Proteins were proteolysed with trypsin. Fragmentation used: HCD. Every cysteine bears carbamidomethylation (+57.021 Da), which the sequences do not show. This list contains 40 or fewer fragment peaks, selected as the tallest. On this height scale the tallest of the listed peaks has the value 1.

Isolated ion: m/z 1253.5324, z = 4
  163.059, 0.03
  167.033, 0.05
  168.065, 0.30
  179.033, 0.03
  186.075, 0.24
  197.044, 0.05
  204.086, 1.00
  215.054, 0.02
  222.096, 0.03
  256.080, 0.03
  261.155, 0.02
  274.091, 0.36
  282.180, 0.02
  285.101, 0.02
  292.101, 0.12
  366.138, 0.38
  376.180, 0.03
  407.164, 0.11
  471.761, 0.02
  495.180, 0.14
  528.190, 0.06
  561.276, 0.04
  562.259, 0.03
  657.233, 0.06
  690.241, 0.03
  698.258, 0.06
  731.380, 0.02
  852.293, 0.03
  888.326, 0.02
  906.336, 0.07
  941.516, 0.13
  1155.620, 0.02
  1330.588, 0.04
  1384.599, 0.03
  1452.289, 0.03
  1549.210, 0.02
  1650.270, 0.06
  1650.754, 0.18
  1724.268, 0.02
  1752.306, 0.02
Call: not identified